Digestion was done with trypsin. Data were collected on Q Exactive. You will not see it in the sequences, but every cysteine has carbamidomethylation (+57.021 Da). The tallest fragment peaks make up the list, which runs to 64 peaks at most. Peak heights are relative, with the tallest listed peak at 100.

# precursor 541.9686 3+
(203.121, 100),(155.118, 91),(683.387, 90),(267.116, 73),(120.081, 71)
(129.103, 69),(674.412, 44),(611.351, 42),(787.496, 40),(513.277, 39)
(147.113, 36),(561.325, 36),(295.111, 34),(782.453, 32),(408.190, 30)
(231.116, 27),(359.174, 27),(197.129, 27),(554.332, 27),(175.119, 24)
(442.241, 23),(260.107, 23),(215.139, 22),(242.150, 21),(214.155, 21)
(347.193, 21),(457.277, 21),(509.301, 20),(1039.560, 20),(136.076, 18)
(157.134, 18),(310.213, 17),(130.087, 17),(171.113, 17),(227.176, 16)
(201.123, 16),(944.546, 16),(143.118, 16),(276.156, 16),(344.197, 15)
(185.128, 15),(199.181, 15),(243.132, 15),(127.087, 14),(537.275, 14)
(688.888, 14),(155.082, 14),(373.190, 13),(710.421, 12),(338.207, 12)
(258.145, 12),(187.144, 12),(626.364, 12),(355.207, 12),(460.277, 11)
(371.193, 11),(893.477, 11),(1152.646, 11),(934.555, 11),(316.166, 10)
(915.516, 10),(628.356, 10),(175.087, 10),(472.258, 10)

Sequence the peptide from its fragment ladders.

A precursor at m/z 541.9686 with charge 3+ means a neutral mass of 1622.884 Da.

The y series is read from the C-terminus and starts from water plus a proton (19.018):
y1 147.113: +128.095 = K
y3 355.207: +208.094 = a gap that may be A + H (this step gives no order)
y4 442.241: +87.034 = S
y5 513.277: +71.036 = A
y6 626.364: +113.087 = L/I
y7 683.387: +57.023 = G
y8 782.453: +99.066 = V
y10 1039.560: +257.107 = a gap that may be A + W, or E + Q (this step gives no order)
y11 1152.646: +113.086 = L/I
Going from the last y ion to the whole peptide (MH+): 471.25 = a gap that this step does not resolve

With a proton (1.007) as the starting point, the b ladder from the N-terminus reads:
b2 231.116: +230.109 = a gap that may be E + T, or M + V (this step gives no order)
b3 359.174: +128.058 = Q
b4 472.258: +113.084 = L/I

Partial sequence: <gap 230.109>QLL<gap 257.107>VGLAS<gap 208.094>K. Mass does not tell L from I, so L stands for either.

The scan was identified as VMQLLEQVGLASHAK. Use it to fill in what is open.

VM accounts for the 230.109 gap (calc. 230.109).
EQ accounts for the 257.107 gap (calc. 257.101).
HA accounts for the 208.094 gap (calc. 208.096).
The peptide's calculated mass is 1622.881 Da.

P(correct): 99%
Peaks accounted for: y1-H2O+ (129.103); y1-NH3+ (130.087); y1+ (147.113); y2-NH3+ (201.123); a2+ (203.121); b2+ (231.116); int(GLA) (242.150); y3+ (355.207); b3+ (359.174); int(LEQ) (371.193); int(MQL) (373.190); y4+ (442.241); b4+ (472.258); y5+ (513.277); y6+ (626.364); y7+ (683.387); y13-NH3++ (688.888); y8+ (782.453); y9-NH3+ (893.477); y10+ (1039.560); y11+ (1152.646)